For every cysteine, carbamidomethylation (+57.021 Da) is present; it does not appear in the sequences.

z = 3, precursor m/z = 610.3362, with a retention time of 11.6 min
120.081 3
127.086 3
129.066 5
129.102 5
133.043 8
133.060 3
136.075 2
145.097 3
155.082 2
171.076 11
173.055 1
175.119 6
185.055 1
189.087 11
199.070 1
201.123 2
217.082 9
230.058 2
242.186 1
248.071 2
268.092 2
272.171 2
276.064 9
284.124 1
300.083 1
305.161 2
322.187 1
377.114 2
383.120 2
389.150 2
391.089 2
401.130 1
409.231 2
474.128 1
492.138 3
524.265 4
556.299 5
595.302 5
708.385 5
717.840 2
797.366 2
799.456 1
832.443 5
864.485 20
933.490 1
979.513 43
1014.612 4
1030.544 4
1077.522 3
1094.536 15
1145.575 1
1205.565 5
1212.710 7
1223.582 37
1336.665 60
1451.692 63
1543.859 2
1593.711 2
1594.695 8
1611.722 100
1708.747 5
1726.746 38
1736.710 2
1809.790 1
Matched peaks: [(175.12, "y1"), (272.17, "y2"), (409.23, "y3"), (556.30, "y4"), (832.44, "y6"), (933.49, "y7"), (1030.54, "y8"), (1145.58, "y9"), (242.19, "b2"), (799.46, "b7"), (120.08, "F immonium"), (136.08, "Y immonium")]
Match: IKLETVDPTYIFHPR [0.90]
Formula: C86H133N21O23 | Intensity explained: 6% | Bond coverage: 9 of 14 | Order not shown by the fragments: I1-K2, L3-V6, Y10-I11

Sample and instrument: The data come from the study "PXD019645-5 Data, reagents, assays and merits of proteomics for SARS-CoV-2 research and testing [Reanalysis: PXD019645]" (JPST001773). The protease here was trypsin. Instrument used: Orbitrap Fusion Lumos.